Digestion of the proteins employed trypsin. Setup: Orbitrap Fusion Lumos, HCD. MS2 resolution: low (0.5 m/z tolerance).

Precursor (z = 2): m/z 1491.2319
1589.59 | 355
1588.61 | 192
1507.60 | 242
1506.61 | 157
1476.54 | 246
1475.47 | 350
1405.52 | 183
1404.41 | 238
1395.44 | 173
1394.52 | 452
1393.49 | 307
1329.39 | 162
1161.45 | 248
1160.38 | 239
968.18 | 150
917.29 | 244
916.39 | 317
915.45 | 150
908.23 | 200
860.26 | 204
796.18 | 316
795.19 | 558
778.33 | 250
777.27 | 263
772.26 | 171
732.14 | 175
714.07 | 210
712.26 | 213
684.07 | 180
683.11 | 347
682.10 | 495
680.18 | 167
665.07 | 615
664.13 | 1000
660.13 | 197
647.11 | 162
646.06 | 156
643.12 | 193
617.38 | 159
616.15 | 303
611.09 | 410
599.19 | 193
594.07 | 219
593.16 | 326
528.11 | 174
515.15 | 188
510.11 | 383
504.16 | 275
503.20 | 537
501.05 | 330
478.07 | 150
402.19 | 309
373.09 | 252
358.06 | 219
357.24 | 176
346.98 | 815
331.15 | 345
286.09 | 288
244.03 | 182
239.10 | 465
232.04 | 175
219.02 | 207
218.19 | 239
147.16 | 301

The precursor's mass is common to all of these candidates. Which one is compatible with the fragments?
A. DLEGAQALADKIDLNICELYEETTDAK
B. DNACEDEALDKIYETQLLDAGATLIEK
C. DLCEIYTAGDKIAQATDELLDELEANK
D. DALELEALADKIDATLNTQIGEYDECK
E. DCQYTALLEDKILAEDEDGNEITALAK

E, that is, DCQYTALLEDKILAEDEDGNEITALAK.

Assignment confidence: secure, 99%
Labelled peaks: 664.13 b6-H2O; 346.98 b3; 795.19 b7; 503.20 y5; 682.10 b6; 611.09 b5; 510.11 b4; 1475.47 y14; 331.15 y3; 593.16 b5-H2O; 916.39 y9; 796.18 b7 13C; 402.19 y4; 1393.49 b12; 616.15 y6; 147.16 y1; 777.27 b7-H2O; 1476.54 y14 13C; 218.19 y2; 1160.38 y11; 1404.41 y13; 908.23 b8; 599.19 y6-NH3; 1588.61 y15; 1405.52 y13 13C; 1506.61 b13; 915.45 y17^2+